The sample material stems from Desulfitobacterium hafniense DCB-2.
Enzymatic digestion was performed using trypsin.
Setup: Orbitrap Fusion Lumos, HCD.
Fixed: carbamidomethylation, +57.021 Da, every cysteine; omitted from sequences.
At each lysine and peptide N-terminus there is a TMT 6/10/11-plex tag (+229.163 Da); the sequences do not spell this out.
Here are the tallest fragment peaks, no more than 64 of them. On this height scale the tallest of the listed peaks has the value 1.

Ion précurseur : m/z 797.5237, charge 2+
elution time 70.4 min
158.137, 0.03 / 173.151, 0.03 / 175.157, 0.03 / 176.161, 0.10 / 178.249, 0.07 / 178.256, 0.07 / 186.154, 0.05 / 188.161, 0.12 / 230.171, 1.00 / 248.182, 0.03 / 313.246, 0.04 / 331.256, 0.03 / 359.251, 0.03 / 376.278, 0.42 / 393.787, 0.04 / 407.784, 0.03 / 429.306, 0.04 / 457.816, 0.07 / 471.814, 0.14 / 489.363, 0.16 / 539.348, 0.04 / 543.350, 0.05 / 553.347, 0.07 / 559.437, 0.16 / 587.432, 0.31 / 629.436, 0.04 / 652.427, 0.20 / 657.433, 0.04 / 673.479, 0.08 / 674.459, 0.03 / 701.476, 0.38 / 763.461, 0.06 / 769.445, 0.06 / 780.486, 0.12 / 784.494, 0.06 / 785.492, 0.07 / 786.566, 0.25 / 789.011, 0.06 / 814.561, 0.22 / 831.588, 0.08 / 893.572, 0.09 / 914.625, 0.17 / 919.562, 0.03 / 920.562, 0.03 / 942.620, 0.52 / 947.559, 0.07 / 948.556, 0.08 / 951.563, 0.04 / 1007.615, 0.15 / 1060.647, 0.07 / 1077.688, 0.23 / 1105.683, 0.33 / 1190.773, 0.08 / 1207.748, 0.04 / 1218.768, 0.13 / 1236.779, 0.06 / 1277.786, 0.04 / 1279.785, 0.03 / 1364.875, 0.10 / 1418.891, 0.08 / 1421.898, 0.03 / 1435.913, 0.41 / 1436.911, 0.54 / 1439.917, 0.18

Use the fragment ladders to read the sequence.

Precursor: m/z 797.5237; charge: 2+; neutral mass: 1593.033 Da.

Start at 19.018 (water plus a proton) and follow the y series from the C-terminus:
y1 376.278: +357.260 = K(+229.16)
y2 489.363: +113.085 = L/I
y3 652.427: +163.064 = Y
y4 780.486: +128.059 = Q
y5 893.572: +113.086 = L/I
y6 1007.615: +114.043 = N
Between the last y ion and the whole peptide (MH+): 586.43 = K(+229.16) with the terminal +229.16

From the N-terminus, the b series, with one proton (1.007) as its origin:
b1 587.432: +586.425 = K(+229.16) with the terminal +229.16
b2 701.476: +114.044 = N
b3 814.561: +113.085 = L/I
b4 942.620: +128.059 = Q
b5 1105.683: +163.063 = Y
b6 1218.768: +113.085 = L/I
Beyond the last b ion, up to the whole peptide (MH+, less water): 357.26 = K(+229.16)

It matches KNLQYIK, which is 1593.022 Da by calculation. The masses do not tell L from I, so that choice is not read from the ladders.

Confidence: confident, 99%
Labelled peaks: [(230.17, "cleaved tag"), (359.25, "y1-NH3"), (376.28, "y1"), (471.81, "b4++"), (489.36, "y2"), (553.35, "b5++"), (559.44, "a1"), (587.43, "b1"), (652.43, "y3"), (673.48, "a2"), (701.48, "b2"), (763.46, "y4-NH3"), (780.49, "y4"), (786.57, "a3"), (789.01, "precursor-NH3++"), (814.56, "b3"), (893.57, "y5"), (914.63, "a4"), (942.62, "b4"), (1007.62, "y6"), (1077.69, "a5"), (1105.68, "b5"), (1190.77, "a6"), (1218.77, "b6")]